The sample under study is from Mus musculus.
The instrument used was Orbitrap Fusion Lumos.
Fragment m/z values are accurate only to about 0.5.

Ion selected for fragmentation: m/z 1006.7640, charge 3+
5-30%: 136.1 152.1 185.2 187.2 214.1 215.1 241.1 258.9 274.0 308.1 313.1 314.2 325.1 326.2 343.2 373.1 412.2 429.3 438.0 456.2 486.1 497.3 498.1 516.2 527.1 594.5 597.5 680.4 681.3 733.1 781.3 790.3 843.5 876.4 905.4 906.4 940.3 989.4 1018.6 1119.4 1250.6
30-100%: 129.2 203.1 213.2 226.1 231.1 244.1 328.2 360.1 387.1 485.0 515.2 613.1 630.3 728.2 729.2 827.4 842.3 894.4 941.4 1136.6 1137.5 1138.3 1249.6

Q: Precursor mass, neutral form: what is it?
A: 3017.270 Da, where the mass equals 3 times (m/z − 1.00728).

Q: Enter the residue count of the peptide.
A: Its length is 27 residues.

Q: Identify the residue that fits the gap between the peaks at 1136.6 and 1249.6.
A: The gap comes to 113.0. The residue that fits is leucine or isoleucine (L/I), residue mass 113.1.

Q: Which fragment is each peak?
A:
680.4: b7+
781.3: b8+
894.4: b9+
1136.6: b11+
1249.6: b12+
941.4: b18++
203.1: y2-H3PO4+
485.0: y4-H3PO4+
613.1: y5-H3PO4+
728.2: y6-H3PO4+
827.4: y7-H3PO4+
940.3: y8-H3PO4+
876.4: b9-H2O+ or y15-H2O++
1119.4: y19++ or y9-H2O+
1250.6: b12+ 13C

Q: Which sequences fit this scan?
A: GSSPDVHTLLEITEESDAVLVDKS[+79.9663]DS[+79.9663]D
Match confidence: high
Next best: none in contention

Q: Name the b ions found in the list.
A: b7, b8, b9, b11, b12 and b18.

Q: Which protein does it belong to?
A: Caveolae-associated protein 1 (Cavin1, O54724), residues 366 to 392.

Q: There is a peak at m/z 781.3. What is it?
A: You are looking at b8+ at m/z 781.3, which corresponds to the first 8 residues (GSSPDVHT), charge 1+.